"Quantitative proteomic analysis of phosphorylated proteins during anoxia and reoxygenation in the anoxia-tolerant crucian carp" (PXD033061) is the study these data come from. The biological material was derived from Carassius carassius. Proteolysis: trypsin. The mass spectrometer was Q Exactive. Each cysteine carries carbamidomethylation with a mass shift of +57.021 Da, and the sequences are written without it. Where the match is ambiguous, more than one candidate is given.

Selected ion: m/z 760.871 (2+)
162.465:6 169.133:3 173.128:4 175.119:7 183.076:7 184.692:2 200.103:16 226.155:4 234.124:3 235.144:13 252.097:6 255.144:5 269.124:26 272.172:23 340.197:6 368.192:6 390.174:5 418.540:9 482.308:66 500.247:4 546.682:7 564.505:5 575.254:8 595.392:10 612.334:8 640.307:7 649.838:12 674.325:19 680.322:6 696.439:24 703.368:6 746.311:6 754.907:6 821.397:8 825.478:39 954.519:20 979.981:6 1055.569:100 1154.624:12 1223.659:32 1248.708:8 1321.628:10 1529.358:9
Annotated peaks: 175.119: y1 | 272.172: y2 | 482.308: y4 | 595.392: y5 | 696.439: y6 | 825.478: y7 | 954.519: y8 | 1055.569: y9 | 1321.628: y11 | 200.103: b2 | 255.144: y2-NH3 | 1223.659: y11-H3PO4 | 612.334: y11-H3PO4^2+ | 183.076: b2-NH3 | 269.124: b3-H3PO4 | 368.192: b4-H3PO4
Proposed peptide: AQS(+79.97)VTEETLPIPR, 0.99
Calculated monoisotopic mass: 1519.7283 Da; Share of listed intensity explained: 68%; Bonds covered: 9 of 12; Order not shown by the fragments: A1-Q2, S3-V4, P10-I11